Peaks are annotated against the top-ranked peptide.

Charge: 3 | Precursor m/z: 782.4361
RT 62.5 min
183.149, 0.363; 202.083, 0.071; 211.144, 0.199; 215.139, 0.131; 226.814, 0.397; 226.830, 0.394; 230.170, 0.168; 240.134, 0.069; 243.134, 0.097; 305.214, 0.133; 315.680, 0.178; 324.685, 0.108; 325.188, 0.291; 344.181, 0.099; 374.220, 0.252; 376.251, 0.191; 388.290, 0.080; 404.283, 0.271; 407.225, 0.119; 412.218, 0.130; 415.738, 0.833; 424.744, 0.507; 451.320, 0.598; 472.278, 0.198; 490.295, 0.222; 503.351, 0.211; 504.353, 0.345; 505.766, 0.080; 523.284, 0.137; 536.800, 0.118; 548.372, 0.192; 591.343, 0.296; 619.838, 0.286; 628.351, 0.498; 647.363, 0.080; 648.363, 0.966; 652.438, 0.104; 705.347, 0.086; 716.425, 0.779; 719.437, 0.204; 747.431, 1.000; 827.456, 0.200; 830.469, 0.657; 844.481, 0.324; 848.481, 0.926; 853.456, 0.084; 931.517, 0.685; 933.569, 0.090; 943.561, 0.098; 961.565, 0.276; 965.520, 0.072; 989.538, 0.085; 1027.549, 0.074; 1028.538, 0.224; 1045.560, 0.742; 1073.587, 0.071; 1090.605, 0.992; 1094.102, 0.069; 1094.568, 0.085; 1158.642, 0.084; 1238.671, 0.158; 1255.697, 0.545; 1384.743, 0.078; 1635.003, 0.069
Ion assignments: y1 +K(+304.21) = 451.320; y2 +P = 548.372; y4 +N(-17.03)A = 716.425; y5 +Q = 844.481; y6 +S = 931.517; y7 +N = 1045.560; y7^2 = 523.284; y8 +I = 1158.642; y9 +P = 1255.697; y9^2 = 628.351; y10 +E = 1384.743; b1 +(+304.21)-A = 376.251; b2 +N = 490.295; b3 +T = 591.343; b4 +G = 648.363; b5 +V = 747.431; b6 +T = 848.481; b7 +L = 961.565; b8 +E = 1090.605; y5-NH3 = 827.456; y7-H2O = 1027.549; y7-NH3 = 1028.538; y9-NH3 = 1238.671; y9-NH3^2 = 619.838; b6-H2O = 830.469; b7-H2O = 943.561; b8-NH3 = 1073.587; a5 = 719.437; a7 = 933.569; int(PI-CO) = 183.149; int(NS) = 202.083; int(PI) = 211.144; int(TL) = 215.139; int(LE) = 243.134; int(PIN) = 325.188; int(TLE) = 344.181; int(PINS) = 412.218; intact tag = 305.214
Possible sequences:
#1 (+304.21)-ANTGVTLEPINSQN(-17.03)APK(+304.21) (0.70)
Precursor neutral mass: 2344.286 Da

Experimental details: Cleaved with trypsin. For these measurements the instrument was Orbitrap Fusion Lumos.